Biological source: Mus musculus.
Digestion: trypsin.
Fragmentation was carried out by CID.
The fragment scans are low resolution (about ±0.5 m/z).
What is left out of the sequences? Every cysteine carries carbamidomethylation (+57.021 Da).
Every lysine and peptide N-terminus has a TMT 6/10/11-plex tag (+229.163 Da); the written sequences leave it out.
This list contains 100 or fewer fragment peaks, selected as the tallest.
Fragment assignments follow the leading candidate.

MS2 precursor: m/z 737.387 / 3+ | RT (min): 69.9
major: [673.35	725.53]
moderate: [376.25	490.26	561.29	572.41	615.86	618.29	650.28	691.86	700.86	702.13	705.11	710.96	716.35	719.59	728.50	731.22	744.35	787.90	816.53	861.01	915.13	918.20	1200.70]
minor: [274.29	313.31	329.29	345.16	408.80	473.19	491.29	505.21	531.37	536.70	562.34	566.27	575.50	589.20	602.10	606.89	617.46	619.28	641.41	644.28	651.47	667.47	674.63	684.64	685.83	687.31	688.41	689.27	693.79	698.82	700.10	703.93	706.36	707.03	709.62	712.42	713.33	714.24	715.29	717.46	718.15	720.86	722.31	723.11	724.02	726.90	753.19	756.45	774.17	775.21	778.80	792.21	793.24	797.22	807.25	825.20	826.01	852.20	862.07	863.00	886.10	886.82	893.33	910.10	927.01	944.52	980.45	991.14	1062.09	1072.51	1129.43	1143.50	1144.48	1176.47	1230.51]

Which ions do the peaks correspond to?
376.25 (y1 +K) | 490.26 (y2 +N) | 618.29 (y4 +GA) | 893.33 (y7 +TSS) | 980.45 (y8 +S) | 589.20 (b3 +IMD) | 944.52 (b6 +QVQ) | 1072.51 (b7 +Q) | 1143.50 (b8 +A) | 572.41 (b8++) | 1230.51 (b9 +S) | 615.86 (b9++) | 861.01 (b15++) | 918.20 (b16++ +N) | 687.31 (y5-H2O) | 650.28 (b10-H2O++) | 700.86 (b11-H2O++) | 744.35 (b12-H2O++) | 787.90 (b13-H2O++) | 561.29 (y3 or a3) | 816.53 (b14-H2O++ or b5) | 491.29 (y2 13C) | 619.28 (y4 13C) | 1144.48 (b8 13C)

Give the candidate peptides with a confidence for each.
IMDQVQQASSTSSGANK (confidence 99%)